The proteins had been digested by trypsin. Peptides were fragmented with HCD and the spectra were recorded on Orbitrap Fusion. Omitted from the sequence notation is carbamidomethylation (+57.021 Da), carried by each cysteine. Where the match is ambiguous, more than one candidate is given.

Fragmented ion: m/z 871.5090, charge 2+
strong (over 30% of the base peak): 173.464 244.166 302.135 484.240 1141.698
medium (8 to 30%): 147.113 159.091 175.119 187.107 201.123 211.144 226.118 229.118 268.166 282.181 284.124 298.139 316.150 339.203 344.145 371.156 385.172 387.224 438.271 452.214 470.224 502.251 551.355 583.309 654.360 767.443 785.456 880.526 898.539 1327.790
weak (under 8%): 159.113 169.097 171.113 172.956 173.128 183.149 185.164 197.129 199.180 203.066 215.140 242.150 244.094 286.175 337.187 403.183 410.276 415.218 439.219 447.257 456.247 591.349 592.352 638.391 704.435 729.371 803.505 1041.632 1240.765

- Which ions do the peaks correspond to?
  147.113 y1 +K, 244.166 y2 +P, 591.349 y5 +SFI, 704.435 y6 +L, 803.505 y7 +V, 1141.698 y10 +PQL, 1240.765 y11 +V, 1327.790 y12 +S, 187.107 b2 +VS, 302.135 b3 +D, 415.218 b4 +L, 502.251 b5 +S, 169.097 b2-H2O, 284.124 b3-H2O, 484.240 b5-H2O, 583.309 b6-H2O, 159.113 a2, 387.224 a4, 298.139 internal-SDL-H2O, 316.150 internal-SDL, 339.203 internal-PQL, 403.183 internal-SDLS, 438.271 internal-VPQL, 447.257 internal-VLSF, 551.355 internal-PQLVL, 638.391 internal-PQLVLS

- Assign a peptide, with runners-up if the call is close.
  * VSDLSVPQLVLSFIPK	confident, 99%

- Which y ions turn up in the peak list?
  y1, y2, y5, y6, y7, y10, y11 and y12.

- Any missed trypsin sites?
  No site was missed.

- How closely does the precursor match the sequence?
  The error is +0.5 ppm relative to the theoretical m/z of 871.5086.